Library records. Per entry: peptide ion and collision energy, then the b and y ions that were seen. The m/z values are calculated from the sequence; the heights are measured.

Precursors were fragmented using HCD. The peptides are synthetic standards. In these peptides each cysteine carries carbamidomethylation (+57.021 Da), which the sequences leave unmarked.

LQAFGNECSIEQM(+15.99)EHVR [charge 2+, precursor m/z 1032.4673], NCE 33
242.150 <1000> b2+
313.187 <869> b3+
944.425 <484> y7+
175.119 <399> y1+
1144.542 <336> y9+
1304.572 <314> y10+
411.246 <313> y3+
1604.679 <268> y13+
815.383 <259> y6+
540.289 <231> y4+
274.187 <208> y2+
876.377 <177> y14++
911.896 <162> y15++
802.843 <153> y13++
687.324 <146> y5+
1433.615 <130> y11+
1057.510 <116> y8+
760.362 <91> b7+
1751.748 <83> y14+
1822.785 <68> y15+
460.255 <62> b4+
1547.658 <54> y12+
975.925 <40> y16++
774.333 <37> y12++
1007.425 <34> b9+
517.277 <30> b5+
717.311 <26> y11++

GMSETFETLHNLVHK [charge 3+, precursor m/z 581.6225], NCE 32
777.899 <1000> y13++
669.862 <632> y11++
747.426 <433> y6+
284.172 <421> y2+
619.338 <331> y10++
189.069 <330> b2+
961.558 <220> y8+
610.367 <201> y5+
734.383 <187> y12++
147.113 <168> y1+
1090.600 <156> y9+
545.804 <143> y9++
860.510 <137> y7+
383.240 <100> y3+
276.101 <99> b3+
481.283 <95> y8++
496.324 <69> y4+
1237.669 <62> y10+
405.144 <56> b4+
374.217 <54> y6++
1338.716 <39> y11+
1133.493 <16> b10+
430.759 <14> y7++

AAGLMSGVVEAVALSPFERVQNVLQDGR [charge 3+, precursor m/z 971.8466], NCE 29
1235.656 <1000> y23++
1114.081 <902> b22++
1114.095 <902> y20++
1301.176 <647> y24++
1064.561 <549> y19++
1192.140 <543> y22++
914.987 <399> y16++
200.103 <373> b3+
313.187 <353> b4+
1000.040 <334> y18++
232.140 <298> y2+
822.926 <268> y14++
964.521 <245> y17++
1163.615 <191> b23++
1163.629 <191> y21++
879.468 <181> y15++
779.410 <134> y13++
444.228 <131> b5+
687.349 <129> b8+
143.081 <73> b2+
588.281 <70> b7+
531.260 <55> b6+
1386.229 <48> y26++
786.418 <42> b9+
347.167 <30> y3+
592.828 <30> y10++
1085.566 <30> b12+
986.498 <28> b11+
175.119 <25> y1+
1357.718 <20> y25++
1156.603 <17> b13+
801.421 <16> y7+
475.226 <16> y4+
929.480 <15> y8+
401.214 <12> y7++
238.117 <9> y4++